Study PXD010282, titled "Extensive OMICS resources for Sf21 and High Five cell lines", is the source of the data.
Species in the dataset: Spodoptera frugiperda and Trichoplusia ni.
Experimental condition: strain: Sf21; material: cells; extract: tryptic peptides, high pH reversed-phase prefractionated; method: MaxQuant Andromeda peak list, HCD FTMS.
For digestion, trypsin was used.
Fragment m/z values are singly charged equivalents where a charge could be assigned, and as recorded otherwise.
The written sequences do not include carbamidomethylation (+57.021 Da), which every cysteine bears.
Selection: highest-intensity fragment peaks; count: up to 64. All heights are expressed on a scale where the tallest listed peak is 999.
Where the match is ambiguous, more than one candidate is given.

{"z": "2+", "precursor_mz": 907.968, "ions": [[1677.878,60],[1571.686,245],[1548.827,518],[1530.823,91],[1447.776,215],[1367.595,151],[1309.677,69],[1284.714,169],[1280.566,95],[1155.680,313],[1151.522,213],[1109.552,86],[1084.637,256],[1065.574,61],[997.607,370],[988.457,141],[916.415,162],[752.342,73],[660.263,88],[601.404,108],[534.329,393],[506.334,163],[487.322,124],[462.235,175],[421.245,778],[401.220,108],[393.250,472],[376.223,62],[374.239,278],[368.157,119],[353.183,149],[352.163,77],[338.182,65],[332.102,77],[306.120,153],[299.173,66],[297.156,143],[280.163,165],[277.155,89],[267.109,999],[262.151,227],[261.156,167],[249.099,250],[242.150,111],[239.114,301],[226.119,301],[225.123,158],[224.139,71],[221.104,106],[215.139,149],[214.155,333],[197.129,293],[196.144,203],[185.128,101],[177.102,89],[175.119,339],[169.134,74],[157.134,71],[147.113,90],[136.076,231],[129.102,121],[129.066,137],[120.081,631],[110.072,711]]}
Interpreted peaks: 175.119 y1 +R | 262.151 y2 +S | 601.404 y5 +LLL | 997.607 y9 | 1084.637 y10 +S | 1155.680 y11 +A | 1284.714 y12 +E | 1447.776 y13 +Y | 1548.827 y14 +T | 1677.878 y15 +E | 267.109 b2 +HE | 368.157 b3 +T | 660.263 b5 +YE | 1530.823 y14-H2O | 249.099 b2-H2O | 239.114 a2 | 169.134 internal PV-CO | 197.129 internal PV | 110.072 H immonium | 136.076 Y immonium
Interpretation: HETYEASPVAELLLSR (0.99)
Modifications: none
Calculated monoisotopic mass: 1813.9210 Da
Explained intensity: 43%
Measured neutral mass: 1813.921 Da
Order not fixed by the main ion series: P8-E11